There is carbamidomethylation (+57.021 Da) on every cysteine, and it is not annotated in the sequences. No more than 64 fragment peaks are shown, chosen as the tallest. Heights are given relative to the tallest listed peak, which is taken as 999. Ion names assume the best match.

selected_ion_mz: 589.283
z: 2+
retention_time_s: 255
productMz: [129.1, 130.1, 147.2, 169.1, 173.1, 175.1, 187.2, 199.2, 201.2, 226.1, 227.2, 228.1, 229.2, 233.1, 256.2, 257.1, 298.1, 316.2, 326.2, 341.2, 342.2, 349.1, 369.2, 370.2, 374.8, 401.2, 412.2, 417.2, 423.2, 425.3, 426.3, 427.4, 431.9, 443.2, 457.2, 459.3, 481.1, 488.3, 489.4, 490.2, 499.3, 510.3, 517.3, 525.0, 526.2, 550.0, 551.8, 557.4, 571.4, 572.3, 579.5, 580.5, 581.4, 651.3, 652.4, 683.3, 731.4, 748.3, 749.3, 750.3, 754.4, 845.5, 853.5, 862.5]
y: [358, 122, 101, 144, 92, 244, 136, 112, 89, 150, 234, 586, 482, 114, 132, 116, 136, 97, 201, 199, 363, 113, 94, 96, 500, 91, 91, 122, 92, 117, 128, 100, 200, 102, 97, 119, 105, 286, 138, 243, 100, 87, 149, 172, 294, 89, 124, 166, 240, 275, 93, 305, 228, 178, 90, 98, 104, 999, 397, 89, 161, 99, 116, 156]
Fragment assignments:
169.1,b2-H2O
175.1,y1
187.2,b2
298.1,b3-H2O
316.2,b3
326.2,y5++
374.8,y6++
412.2,b4-H2O
417.2,y3
431.9,y7++
488.3,y4
525.0,y9++
580.5,parent-H2O++
651.3,y5
652.4,y5 isotope
731.4,y6-NH3
748.3,y6
749.3,y6 isotope
845.5,y7-NH3
862.5,y7
Top candidate: EGENPYANKR [99%]
Mods: none
Theoretical neutral mass: 1176.5523 Da
Intensity explained: 39%
Protein match: GTPase Der (der, P0A6P6)
Species: Escherichia coli
Order not shown by the fragments: N8-K9

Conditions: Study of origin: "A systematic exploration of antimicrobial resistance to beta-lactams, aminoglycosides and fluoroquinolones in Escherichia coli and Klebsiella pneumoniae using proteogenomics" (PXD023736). Sample species: Escherichia coli. The sample: material: cell pellet; medium: Mueller-Hinton II broth; time: overnight culture. The protease used was trypsin. Precursors were fragmented using HCD; instrument: Orbitrap Fusion Lumos. MS2 resolution: low (0.5 m/z tolerance).